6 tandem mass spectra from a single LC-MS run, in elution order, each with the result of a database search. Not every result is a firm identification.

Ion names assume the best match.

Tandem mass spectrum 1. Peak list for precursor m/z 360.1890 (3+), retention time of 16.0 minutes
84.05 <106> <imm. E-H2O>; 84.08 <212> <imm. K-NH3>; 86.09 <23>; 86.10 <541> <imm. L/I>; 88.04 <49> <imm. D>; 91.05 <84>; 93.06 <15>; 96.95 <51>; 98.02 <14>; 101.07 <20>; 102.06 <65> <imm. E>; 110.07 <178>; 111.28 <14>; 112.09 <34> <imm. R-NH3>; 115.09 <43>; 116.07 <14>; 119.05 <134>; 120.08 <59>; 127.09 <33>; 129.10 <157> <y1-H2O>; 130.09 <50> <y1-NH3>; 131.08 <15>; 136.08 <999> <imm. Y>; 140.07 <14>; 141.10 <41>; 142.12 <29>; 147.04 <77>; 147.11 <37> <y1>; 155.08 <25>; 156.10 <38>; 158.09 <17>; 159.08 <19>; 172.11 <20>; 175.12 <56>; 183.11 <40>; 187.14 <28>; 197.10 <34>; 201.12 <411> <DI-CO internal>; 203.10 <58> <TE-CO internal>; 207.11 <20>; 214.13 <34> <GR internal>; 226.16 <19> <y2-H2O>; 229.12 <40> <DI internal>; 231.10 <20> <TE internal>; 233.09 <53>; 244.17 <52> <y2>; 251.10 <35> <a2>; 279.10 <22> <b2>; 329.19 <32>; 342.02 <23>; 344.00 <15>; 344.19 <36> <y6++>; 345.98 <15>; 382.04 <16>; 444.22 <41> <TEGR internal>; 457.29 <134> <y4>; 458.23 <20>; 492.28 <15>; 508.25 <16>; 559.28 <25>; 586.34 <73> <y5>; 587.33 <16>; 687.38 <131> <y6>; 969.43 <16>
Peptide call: YDITEGRPK
How sure: highly likely
Order not fixed by the main ion series: Y1-D2, G6-R7

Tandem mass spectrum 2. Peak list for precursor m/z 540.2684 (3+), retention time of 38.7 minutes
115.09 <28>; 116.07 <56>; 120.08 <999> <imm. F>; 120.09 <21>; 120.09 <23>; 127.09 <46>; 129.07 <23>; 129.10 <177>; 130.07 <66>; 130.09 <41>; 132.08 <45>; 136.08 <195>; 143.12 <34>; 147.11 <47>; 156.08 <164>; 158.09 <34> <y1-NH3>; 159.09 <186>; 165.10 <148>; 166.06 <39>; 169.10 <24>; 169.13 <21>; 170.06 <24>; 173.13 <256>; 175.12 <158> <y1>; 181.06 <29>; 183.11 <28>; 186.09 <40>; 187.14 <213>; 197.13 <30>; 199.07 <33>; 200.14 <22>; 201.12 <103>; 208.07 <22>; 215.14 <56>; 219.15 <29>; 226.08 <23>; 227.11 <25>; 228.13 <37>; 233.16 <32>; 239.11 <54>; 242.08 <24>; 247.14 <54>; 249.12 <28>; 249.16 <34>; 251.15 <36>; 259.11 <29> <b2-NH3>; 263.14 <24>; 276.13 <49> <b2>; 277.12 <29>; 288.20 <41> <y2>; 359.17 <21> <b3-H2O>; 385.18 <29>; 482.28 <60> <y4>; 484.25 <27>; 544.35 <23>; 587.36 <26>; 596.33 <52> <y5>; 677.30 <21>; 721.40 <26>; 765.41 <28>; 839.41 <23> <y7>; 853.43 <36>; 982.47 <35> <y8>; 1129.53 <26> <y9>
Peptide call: FQTLFE(me)NENGHIR
How sure: about even
Alternatives: FQTLFENE(me)NGHIR [about even]
The doubt is over which residue is modified.

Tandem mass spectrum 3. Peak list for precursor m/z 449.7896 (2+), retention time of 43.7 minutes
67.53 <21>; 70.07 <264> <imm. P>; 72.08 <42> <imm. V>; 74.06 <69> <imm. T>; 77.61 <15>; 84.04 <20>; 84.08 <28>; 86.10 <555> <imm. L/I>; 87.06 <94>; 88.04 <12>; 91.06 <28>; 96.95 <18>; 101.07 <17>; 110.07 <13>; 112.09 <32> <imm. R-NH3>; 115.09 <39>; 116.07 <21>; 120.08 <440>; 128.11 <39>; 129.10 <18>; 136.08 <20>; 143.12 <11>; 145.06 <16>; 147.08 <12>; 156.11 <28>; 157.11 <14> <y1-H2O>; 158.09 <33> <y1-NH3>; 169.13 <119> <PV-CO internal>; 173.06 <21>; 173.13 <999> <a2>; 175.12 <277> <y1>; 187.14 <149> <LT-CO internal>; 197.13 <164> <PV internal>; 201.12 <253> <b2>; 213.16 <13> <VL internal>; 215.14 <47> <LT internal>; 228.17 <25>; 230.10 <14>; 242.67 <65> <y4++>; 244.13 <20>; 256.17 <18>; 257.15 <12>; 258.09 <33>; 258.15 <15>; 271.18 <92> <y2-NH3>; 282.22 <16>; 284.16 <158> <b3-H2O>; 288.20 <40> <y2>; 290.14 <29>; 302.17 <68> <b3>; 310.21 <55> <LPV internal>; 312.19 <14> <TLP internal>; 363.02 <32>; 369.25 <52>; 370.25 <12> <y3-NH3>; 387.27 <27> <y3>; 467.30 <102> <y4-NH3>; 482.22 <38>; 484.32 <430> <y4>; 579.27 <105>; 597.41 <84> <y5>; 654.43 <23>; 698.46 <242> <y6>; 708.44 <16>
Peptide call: SLTLPVLR
How sure: almost certain
Termini: one end was not made by the enzyme
Order not fixed by the main ion series: S1-L2

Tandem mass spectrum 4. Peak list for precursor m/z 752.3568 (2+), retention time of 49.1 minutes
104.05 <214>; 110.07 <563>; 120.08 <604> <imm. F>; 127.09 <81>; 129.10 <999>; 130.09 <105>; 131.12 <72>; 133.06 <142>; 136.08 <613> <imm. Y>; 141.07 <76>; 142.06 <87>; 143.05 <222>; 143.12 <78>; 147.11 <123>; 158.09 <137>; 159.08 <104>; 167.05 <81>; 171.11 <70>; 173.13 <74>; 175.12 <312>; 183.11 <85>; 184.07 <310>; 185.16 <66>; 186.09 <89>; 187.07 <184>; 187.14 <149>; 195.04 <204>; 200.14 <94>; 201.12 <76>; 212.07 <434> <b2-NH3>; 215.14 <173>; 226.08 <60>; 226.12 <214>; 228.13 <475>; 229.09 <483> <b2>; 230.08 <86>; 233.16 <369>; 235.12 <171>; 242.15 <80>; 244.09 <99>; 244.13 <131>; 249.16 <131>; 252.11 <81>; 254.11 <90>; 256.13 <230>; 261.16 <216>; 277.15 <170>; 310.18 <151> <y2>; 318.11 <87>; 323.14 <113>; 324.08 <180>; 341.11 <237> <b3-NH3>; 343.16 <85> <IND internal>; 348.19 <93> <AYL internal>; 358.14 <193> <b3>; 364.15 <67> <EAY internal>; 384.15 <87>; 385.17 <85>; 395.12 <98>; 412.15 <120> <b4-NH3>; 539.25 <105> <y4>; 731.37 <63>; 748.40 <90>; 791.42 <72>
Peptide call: NNEAYLFINDKY
How sure: less likely

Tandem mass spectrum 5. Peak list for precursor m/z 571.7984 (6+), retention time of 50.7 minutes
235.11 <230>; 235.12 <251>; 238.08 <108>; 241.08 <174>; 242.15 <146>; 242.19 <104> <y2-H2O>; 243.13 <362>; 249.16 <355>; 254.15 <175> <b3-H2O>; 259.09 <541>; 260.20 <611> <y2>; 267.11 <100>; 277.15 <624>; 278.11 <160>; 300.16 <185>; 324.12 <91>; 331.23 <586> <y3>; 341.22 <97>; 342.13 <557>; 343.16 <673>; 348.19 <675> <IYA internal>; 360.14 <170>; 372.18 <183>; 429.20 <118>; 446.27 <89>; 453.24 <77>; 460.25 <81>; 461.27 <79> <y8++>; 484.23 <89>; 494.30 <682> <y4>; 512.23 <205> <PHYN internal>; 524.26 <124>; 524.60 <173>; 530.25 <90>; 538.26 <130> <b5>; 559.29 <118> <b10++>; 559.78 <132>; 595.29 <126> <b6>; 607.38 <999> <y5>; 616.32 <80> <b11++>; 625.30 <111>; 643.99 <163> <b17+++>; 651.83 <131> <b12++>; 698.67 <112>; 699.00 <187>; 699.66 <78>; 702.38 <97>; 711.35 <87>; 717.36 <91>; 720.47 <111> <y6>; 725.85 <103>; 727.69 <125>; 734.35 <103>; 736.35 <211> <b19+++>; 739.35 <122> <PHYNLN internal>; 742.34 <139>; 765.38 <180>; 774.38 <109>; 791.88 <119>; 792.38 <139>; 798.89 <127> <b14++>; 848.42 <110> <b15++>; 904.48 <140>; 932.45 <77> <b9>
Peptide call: LSAEHGSLHK(cam)NAM(ox)FVPHYNLNANSIIYALK
How sure: about even
Alternatives: LSAEHGSLH(cam)KNAM(ox)FVPHYNLNANSIIYALK [less likely]
The doubt is over which residue is modified.

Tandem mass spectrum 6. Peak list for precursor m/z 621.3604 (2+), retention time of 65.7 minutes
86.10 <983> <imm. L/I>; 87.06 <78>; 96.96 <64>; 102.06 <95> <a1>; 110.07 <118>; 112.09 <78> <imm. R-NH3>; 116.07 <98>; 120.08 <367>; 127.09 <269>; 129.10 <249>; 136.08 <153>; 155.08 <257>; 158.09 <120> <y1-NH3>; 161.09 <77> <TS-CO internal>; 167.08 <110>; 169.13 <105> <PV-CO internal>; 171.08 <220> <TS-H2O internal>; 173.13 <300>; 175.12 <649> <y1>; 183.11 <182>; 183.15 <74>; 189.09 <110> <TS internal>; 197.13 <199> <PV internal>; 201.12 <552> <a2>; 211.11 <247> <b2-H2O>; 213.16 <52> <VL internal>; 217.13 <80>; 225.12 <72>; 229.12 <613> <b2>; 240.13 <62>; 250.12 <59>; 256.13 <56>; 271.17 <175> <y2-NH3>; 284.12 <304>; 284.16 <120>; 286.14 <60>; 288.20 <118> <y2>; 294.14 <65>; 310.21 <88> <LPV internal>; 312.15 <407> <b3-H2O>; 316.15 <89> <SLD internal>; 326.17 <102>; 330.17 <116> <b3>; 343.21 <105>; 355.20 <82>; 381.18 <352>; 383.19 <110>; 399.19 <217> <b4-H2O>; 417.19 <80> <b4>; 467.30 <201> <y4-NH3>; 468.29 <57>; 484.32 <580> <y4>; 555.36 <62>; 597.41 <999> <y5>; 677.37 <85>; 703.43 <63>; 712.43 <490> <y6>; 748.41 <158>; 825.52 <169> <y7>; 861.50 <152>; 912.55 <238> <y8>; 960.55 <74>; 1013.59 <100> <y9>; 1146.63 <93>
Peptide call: (fo)-TVTSLDLPVLR
How sure: highly likely
Order not fixed by the main ion series: T1-V2, P8-V9

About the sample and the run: Proteins were subjected to digestion with trypsin. Ions fragmented via HCD.